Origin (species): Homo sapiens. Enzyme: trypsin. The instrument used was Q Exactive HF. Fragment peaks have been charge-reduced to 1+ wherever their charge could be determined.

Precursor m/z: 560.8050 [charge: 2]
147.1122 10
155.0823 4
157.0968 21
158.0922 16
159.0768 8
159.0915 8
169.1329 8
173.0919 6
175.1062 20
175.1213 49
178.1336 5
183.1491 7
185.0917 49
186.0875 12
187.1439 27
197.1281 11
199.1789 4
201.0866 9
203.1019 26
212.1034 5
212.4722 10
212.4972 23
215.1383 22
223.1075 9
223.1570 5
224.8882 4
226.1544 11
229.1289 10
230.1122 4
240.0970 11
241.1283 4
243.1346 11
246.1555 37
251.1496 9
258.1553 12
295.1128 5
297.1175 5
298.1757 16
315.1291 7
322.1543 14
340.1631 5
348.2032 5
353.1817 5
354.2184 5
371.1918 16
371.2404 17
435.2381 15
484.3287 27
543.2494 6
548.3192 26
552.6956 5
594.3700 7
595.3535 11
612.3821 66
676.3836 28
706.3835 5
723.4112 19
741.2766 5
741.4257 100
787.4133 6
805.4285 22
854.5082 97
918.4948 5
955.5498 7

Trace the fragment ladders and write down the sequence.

The precursor is at m/z 560.8050, its charge is 2+, and its neutral mass is 1119.595 Da.

Reading from the C-terminal end, the y series starts at water plus a proton (19.018):
y1 175.1213: +156.1035 = R
y2 322.1543: +147.0330 = M(+15.99)
y3 435.2381: +113.0838 = L/I
y4 548.3192: +113.0811 = L/I
y5 676.3836: +128.0644 = Q
y6 805.4285: +129.0449 = E
y7 918.4948: +113.0663 = L/I
Last y -> MH+ (whole peptide): 202.11 = perhaps T + T

What the steps support is [202.11]LEQLLM(ox)R; they leave the rest open. L stands for leucine or isoleucine, which have the same mass.

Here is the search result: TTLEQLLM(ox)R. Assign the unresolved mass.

The gap of 202.11 is TT, calculated 202.095.
Calculated mass 1119.596 Da; observed 1119.595 Da.

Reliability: high, 99%
Marked peaks: 175.1213 y1, 322.1543 y2, 435.2381 y3, 548.3192 y4, 676.3836 y5, 805.4285 y6, 918.4948 y7, 203.1019 b2, 158.0922 y1-NH3, 258.1553 y2-CH4SO, 371.2404 y3-CH4SO, 612.3821 y5-CH4SO, 741.4257 y6-CH4SO, 787.4133 y6-H2O, 854.5082 y7-CH4SO, 185.0917 b2-H2O, 298.1757 b3-H2O, 175.1062 a2, 353.1817 internal LEQ-H2O, 371.1918 internal LEQ